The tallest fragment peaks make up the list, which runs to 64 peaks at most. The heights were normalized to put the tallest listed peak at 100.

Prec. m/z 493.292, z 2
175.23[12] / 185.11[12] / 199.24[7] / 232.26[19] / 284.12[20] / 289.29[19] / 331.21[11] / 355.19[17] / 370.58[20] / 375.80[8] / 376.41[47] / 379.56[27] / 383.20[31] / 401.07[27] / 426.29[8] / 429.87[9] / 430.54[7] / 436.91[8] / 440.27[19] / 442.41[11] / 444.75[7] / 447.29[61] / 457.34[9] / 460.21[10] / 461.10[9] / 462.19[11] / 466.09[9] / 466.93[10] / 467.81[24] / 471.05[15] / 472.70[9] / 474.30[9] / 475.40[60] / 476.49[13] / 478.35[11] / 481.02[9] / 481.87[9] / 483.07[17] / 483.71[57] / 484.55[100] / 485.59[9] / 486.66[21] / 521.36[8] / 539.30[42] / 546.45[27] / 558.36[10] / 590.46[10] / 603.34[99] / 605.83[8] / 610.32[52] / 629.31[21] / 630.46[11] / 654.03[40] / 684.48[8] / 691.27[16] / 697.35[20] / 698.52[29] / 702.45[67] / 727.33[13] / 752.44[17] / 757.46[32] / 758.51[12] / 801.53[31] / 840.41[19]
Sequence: ALVVGVASNR - secure
Modifications: none
Theoretical neutral mass: 984.5716 Da
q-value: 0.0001
Observed mass: 984.569 Da
Residues the ladder does not order: A1-L2
Identified fragments: 175.23 y1+; 185.11 b2+; 284.12 b3+; 289.29 y2+; 355.19 a4+; 376.41 y3+; 383.20 b4+; 440.27 b5+; 447.29 y4+; 484.55 p-H2O++; 521.36 b6-H2O+; 539.30 b6+; 546.45 y5+; 603.34 y6+; 610.32 b7+; 697.35 b8+; 702.45 y7+; 801.53 y8+

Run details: Species listed for the study: Bathymodiolus thermophilus and Bathymodiolus azoricus. Experimental condition: material: gill tissue. The protein sample was treated with trypsin for digestion. Fragment m/z values are accurate only to about 0.5.